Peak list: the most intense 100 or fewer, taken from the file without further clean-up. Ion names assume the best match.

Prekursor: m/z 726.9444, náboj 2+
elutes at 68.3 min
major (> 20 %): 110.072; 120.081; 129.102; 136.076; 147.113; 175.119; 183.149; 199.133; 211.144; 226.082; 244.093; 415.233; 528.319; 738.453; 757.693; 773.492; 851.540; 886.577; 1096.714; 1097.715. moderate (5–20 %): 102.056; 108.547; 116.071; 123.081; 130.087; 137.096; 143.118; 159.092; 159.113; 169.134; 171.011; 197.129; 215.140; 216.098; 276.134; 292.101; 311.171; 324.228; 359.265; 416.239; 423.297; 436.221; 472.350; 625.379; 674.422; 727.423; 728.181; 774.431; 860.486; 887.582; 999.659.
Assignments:
- 147.11: y1 +K
- 359.27: y3 +LV
- 472.35: y4 +L
- 674.42: y5 +W[Oxidation]
- 773.49: y6 +V
- 886.58: y7 +I
- 999.66: y8 +L
- 1096.71: y9 +P
- 244.09: b2 +EN
- 129.10: y1-H2O
- 130.09: y1-NH3
- 226.08: b2-H2O
- 436.22: b4-H2O
- 102.06: a1
- 216.10: a2
- 324.23: int LPL
- 415.23: int IVW[Oxidation]
- 423.30: int PLIV
- 528.32: int LIVW[Oxidation]
- 738.45: int PLIVW[Oxidation]L
- 159.09: immonium W
- 416.24: int IVW[Oxidation] isotope
- 887.58: y7 isotope
- 1097.72: y9 isotope
Peptide: ENLPLIVW[Oxidation]LLVK
Estimated confidence: 0.90
Error: -0.6 ppm; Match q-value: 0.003

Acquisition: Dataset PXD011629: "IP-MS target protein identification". Recorded for this sample: material: SDS-PAGE gel band of immunoprecipitate; treatment: immunoprecipitation with monoclonal antibody; extract: antibody pull-down, in-gel digest. Digestion protease: trypsin. Fragmentation by HCD.